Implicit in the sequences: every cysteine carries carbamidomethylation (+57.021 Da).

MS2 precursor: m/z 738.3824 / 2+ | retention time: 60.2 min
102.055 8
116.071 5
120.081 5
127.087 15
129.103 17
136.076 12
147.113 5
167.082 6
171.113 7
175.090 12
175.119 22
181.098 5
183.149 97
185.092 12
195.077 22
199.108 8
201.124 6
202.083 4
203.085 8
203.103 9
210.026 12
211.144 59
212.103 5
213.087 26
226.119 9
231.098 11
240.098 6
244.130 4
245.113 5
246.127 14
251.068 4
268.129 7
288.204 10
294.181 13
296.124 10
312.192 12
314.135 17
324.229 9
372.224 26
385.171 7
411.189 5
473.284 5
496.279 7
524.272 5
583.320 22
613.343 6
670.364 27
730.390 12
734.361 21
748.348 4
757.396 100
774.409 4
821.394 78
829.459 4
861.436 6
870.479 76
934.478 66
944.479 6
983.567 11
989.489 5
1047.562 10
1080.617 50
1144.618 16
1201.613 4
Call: ETTPIISGGM(ox)NALR (firm)
Chemical formula: C61H106N18O22S
Mass error: +3.6 ppm
Intensity explained: 56%
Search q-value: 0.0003
Precursor neutral mass: 1474.750 Da
Stretches of unproven order: E1-T2, G8-M10, N11-A12
Peak labels: 757.396 (y8-CH4SO), 821.394 (y8), 870.479 (y9-CH4SO), 934.478 (y9), 1080.617 (y11-CH4SO), 670.364 (y7-CH4SO), 213.087 (b2-H2O), 175.119 (y1), 734.361 (y7), 314.135 (b3-H2O), 1144.618 (y11), 294.181 (internal-TPI-H2O), 312.192 (internal-TPI), 983.567 (y10-CH4SO), 231.098 (b2), 288.204 (y2), 1047.562 (y10), 324.229 (internal-PII), 203.103 (a2), 102.055 (a1), 613.343 (y6-CH4SO), 524.272 (b5-H2O), 411.189 (b4-H2O), 473.284 (y4), 202.083 (internal-SGG)

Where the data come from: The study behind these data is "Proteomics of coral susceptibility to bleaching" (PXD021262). Protein cleavage by trypsin. Fragment spectra were generated by HCD and measured on Q Exactive.